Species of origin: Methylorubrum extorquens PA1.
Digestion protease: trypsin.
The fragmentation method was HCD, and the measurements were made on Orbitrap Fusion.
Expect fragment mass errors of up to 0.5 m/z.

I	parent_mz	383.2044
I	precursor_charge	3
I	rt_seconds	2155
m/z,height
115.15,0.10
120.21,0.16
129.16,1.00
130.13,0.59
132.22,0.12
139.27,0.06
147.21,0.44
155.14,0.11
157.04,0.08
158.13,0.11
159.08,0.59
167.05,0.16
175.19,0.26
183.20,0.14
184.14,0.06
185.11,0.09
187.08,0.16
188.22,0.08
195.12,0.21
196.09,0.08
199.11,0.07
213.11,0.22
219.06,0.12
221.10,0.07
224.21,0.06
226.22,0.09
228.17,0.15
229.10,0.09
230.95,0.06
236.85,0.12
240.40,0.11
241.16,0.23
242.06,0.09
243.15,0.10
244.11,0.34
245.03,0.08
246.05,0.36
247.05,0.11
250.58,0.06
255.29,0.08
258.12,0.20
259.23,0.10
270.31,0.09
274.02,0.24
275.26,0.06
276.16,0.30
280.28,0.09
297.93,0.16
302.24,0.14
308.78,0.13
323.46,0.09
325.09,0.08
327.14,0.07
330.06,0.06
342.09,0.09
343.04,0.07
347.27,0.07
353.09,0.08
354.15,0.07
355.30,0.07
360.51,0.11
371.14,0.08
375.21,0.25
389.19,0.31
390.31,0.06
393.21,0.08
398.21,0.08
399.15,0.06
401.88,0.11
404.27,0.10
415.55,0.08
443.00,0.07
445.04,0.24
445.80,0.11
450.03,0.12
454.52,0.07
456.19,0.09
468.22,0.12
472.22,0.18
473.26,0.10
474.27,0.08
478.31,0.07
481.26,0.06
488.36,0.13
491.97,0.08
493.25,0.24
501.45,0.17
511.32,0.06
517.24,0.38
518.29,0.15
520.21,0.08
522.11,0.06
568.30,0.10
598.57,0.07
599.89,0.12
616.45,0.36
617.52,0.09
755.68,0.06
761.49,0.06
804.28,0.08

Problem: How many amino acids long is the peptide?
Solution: Its length is 9 residues.

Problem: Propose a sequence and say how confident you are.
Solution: EESWVKLEK, near certain, 99%

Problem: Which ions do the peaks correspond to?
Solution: y(1)-H2O (129.16); immonium W (159.08); y(1) (147.21); y(4) (517.24); y(5) (616.45); y(3) (389.19); y(2) (276.16); y(4) isotope (518.29); y(5)(2+) (308.78); y(6)(2+) (401.88); y(5) isotope (617.52); y(3) isotope (390.31)